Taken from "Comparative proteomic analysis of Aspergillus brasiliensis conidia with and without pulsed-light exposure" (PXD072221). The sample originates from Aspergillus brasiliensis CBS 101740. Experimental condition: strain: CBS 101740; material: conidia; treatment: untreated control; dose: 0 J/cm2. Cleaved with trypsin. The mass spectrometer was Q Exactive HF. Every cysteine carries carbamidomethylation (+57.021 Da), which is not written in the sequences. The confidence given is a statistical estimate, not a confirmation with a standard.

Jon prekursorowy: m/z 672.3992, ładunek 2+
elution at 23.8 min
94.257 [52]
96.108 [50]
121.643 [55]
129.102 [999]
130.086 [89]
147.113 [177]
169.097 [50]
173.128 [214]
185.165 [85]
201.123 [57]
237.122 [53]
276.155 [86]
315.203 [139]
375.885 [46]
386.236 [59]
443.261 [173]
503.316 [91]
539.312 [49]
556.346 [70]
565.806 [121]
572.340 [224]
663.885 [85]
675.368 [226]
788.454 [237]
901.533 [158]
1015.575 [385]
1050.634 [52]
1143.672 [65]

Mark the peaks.
129.102 y1-H2O, 130.086 y1-NH3, 147.113 y1, 173.128 a2, 201.123 b2, 276.155 y2, 443.261 b4, 503.316 y4, 539.312 b5-NH3, 556.346 b5, 572.340 y10(2+), 663.885 p-NH3(2+), 675.368 y6, 788.454 y7, 901.533 y8, 1015.575 y9, 1050.634 b10-H2O, 1143.672 y10

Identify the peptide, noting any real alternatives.
1) SLKNILGDKVEK, probability 99%

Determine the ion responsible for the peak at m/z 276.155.
The ion y2 gives the peak at m/z 276.155; it corresponds to the last 2 residues (EK), charge 1+.